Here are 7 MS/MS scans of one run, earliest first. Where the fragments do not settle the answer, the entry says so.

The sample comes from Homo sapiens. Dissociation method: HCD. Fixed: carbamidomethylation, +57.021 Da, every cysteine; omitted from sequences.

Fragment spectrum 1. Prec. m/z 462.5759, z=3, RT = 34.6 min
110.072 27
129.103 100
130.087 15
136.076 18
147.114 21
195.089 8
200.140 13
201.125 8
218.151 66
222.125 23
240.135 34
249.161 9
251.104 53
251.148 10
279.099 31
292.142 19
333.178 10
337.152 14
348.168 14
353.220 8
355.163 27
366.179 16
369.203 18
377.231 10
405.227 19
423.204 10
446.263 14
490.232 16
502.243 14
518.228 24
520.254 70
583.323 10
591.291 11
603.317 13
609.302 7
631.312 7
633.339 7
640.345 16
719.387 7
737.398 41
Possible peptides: {"EKDYLPGHLDAK": "99%"}
Order not fixed by the main ion series: E1-L5
Fragment assignments: {"129.103": "y1-H2O", "520.254": "internal-PGHLD", "218.151": "y2", "251.104": "internal-DY-CO", "737.398": "y7", "240.135": "b2-H2O", "279.099": "internal-DY", "110.072": "immonium H", "355.163": "b3-H2O", "518.228": "b4-H2O", "147.114": "y1", "292.142": "internal-PGH", "405.227": "internal-LPGH", "136.076": "immonium Y", "369.203": "y7^2", "366.179": "internal-HLD", "640.345": "y6", "130.087": "y1-NH3", "446.263": "y4", "200.140": "y2-H2O", "591.291": "internal-PGHLDA", "333.178": "y3", "583.323": "y5", "195.089": "internal-GH", "201.125": "y2-NH3", "631.312": "b5-H2O", "719.387": "y7-H2O"}

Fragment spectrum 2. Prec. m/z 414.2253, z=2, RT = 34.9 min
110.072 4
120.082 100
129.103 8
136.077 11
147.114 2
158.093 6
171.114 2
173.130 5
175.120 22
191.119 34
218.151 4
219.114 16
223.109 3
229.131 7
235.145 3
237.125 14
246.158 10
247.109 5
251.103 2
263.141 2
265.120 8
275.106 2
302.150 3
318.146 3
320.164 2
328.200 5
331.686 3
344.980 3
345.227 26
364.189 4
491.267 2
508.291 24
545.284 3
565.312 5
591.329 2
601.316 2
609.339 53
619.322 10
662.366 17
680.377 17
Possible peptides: {"FATYVAR": "99%"}
Order not fixed by the main ion series: none
Fragment assignments: {"120.082": "immonium F", "609.339": "y5", "191.119": "a2", "345.227": "y3", "508.291": "y4", "175.120": "y1", "680.377": "y6", "662.366": "y6-H2O", "219.114": "b2", "237.125": "internal-TY-CO", "136.077": "immonium Y", "246.158": "y2", "265.120": "internal-TY", "229.131": "y2-NH3", "158.093": "y1-NH3", "328.200": "y3-NH3", "247.109": "internal-TY-H2O", "364.189": "internal-TYV", "331.686": "y6-H2O^2", "235.145": "internal-YV-CO", "302.150": "b3-H2O", "263.141": "internal-YV", "591.329": "y5-H2O", "320.164": "b3", "171.114": "internal-VA", "491.267": "y4-NH3"}

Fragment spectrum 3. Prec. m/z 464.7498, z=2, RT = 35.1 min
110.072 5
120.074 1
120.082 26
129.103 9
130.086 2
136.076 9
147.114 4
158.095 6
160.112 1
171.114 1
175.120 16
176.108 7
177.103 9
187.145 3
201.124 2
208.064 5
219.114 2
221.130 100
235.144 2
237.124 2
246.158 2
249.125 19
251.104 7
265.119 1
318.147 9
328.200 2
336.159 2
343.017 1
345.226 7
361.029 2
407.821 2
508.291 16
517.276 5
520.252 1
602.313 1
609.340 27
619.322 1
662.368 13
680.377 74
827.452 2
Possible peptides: {"TFATYVAR": "99%"}
Order not fixed by the main ion series: none
Fragment assignments: {"221.130": "a2", "680.377": "y6", "609.340": "y5", "120.082": "immonium F", "249.125": "b2", "175.120": "y1", "508.291": "y4", "662.368": "y6-H2O", "318.147": "internal-ATY-H2O", "136.076": "immonium Y", "345.226": "y3", "158.095": "y1-NH3", "336.159": "internal-ATY", "219.114": "internal-FA", "328.200": "y3-NH3", "237.124": "internal-TY-CO", "246.158": "y2", "827.452": "y7", "265.119": "internal-TY", "171.114": "internal-VA"}

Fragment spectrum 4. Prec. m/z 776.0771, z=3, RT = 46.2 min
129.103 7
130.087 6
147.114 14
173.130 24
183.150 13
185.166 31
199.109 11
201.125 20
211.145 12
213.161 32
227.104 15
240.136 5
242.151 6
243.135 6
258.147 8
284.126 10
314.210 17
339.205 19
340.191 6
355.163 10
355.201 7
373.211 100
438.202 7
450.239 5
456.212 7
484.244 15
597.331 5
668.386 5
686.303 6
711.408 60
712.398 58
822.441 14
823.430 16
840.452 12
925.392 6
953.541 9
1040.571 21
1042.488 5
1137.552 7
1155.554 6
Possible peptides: {"IVTPGEATTESSISLQPLQ[+0.9840]PEK": "60%", "IVTPGEATTESSISLQ[+0.9840]PLQPEK": "30%"}
Localization is not certain.
Fragment assignments (top candidate): {"373.211": "y3", "712.398": "y6", "213.161": "b2", "185.166": "a2", "173.130": "internal-VT-CO", "1040.571": "y9", "201.125": "internal-VT", "339.205": "internal-LQP", "314.210": "b3", "823.430": "y7-NH3", "484.244": "y4-H2O", "227.104": "internal-Q[+0.9840]P", "822.441": "y7-H2O", "147.114": "y1", "183.150": "internal-PL-CO", "840.452": "y7", "211.145": "internal-PL", "199.109": "internal-TP", "284.126": "internal-PGE", "355.163": "internal-PGEA", "953.541": "y8", "258.147": "y2-H2O", "129.103": "y1-H2O", "456.212": "internal-PGEAT", "355.201": "y3-H2O", "243.135": "internal-LQ[+0.9840]", "1155.554": "b12-H2O", "130.087": "y1-NH3", "340.191": "internal-PLQ[+0.9840]", "242.151": "internal-LQ", "597.331": "b6"}

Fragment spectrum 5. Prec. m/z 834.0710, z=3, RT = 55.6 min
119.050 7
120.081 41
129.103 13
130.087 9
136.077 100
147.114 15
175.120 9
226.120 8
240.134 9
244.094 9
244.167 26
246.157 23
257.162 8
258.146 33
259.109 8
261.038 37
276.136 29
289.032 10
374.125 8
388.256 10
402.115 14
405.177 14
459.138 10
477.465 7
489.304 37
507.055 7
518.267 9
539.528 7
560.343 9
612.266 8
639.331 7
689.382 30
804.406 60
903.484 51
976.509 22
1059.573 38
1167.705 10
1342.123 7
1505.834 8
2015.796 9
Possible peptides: {"FQELSLNEDAYMGVVDEATLQK": "99%"}
Order not fixed by the main ion series: F1-Q2, S5-M12, G13-V14, L20-Q21
Fragment assignments: {"136.077": "immonium Y", "804.406": "y7", "903.484": "y8", "120.081": "immonium F", "1059.573": "y10", "489.304": "y4", "258.146": "y2-NH3", "689.382": "y6", "276.136": "b2", "147.114": "y1", "405.177": "b3", "129.103": "y1-H2O", "388.256": "y3", "130.087": "y1-NH3", "560.343": "y5", "518.267": "b4", "244.094": "internal-NE", "259.109": "b2-NH3", "257.162": "y2-H2O"}

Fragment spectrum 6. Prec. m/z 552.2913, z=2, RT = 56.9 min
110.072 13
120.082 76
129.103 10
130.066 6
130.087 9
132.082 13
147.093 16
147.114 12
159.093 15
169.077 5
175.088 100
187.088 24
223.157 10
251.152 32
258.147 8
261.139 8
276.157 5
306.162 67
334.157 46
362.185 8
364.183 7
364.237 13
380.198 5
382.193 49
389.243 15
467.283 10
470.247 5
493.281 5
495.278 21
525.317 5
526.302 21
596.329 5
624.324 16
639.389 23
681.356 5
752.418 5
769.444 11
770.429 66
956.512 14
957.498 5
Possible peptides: {"FWMLHLQ[+0.9840]K": "99%"}
Order not fixed by the main ion series: none
Fragment assignments: {"120.082": "immonium F", "306.162": "a2", "770.429": "y6", "382.193": "internal-MLH", "334.157": "b2", "251.152": "internal-LH", "639.389": "y5", "495.278": "internal-MLHL", "526.302": "y4", "159.093": "immonium W", "389.243": "y3", "956.512": "y7", "364.237": "internal-LHL", "110.072": "immonium H", "147.114": "y1", "129.103": "y1-H2O", "223.157": "internal-LH-CO", "130.087": "y1-NH3", "258.147": "y2-H2O", "493.281": "internal-LHLQ[+0.9840]", "470.247": "y7-NH3^2", "276.157": "y2", "380.198": "internal-HLQ[+0.9840]"}

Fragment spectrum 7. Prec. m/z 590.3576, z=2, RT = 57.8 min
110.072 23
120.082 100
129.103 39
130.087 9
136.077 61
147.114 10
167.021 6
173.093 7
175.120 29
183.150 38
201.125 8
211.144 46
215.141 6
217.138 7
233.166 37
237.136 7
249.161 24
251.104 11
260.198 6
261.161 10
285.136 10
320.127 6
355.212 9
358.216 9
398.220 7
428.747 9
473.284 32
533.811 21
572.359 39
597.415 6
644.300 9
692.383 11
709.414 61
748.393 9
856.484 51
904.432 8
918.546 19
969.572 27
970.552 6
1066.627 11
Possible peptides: {"IPLFHVLNAR": "99%"}
Order not fixed by the main ion series: L7-A9
Fragment assignments: {"120.082": "immonium F", "709.414": "y6", "856.484": "y7", "211.144": "b2", "572.359": "y5", "183.150": "a2", "233.166": "internal-LF-CO", "473.284": "y4", "175.120": "y1", "969.572": "y8", "110.072": "immonium H", "533.811": "y9^2", "692.383": "y6-NH3", "1066.627": "y9", "285.136": "internal-FH", "261.161": "internal-LF", "358.216": "internal-PLF", "355.212": "y6^2", "428.747": "y7^2", "398.220": "internal-LFH", "237.136": "internal-HV"}